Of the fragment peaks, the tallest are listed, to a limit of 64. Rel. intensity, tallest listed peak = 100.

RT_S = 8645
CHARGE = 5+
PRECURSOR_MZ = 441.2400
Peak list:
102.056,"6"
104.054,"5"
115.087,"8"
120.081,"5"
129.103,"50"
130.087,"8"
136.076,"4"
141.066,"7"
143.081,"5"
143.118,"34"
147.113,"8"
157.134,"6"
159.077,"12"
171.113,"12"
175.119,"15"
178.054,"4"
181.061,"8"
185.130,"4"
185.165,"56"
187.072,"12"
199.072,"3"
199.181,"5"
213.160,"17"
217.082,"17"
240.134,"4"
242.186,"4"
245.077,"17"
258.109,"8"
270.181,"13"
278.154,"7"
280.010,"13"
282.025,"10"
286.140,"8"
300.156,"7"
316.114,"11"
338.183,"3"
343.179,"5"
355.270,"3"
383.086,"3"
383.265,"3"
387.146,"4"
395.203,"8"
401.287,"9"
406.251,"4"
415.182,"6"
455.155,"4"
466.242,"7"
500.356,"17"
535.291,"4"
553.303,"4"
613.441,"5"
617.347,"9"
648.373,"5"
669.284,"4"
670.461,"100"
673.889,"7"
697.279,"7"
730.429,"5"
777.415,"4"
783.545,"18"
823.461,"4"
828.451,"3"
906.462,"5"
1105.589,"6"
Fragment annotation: y1 +K 147.113; y2 +M 278.154; y3 +K 406.251; y4 +E 535.291; y5 +L 648.373; y6 +E 777.415; y7 +E 906.462; y9 +AK 1105.589; y9++ 553.303; y10++ +K 617.347; y11++ +L 673.889; y12++ +L 730.429; y14++ +DA 823.461; b2 +AV 171.113; b3 +D 286.140; b4 +E 415.182; y1-H2O 129.103; y1-NH3 130.087; a2 143.118; AAD internal 258.109; DAL internal 300.156; DEA internal 316.114; LLK internal 355.270; Imm-E 102.056; Imm-M 104.054
Best hit: AVDEAADALLKAKEELEKMK
Certainty: very strong
Chemical formula: C95H164N24O33S
Monoisotopic mass: 2201.1613 Da
Precursor error: +1.0 ppm
Source protein: MICOS complex subunit MIC60 (IMMT, Q16891)
Position in protein: 287-306
Neutral mass: 2201.164 Da
Residues the ladder does not order: A1-V2, D7-A8, A12-K13

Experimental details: Sample source (organism): Homo sapiens. Recorded for this sample: material: peripheral blood mononuclear cells; treatment: inflammatory stimulation; extract: nuclear proteins; method: Q Exactive LC-MS/MS. Digestion was done with trypsin. Fragmentation: HCD.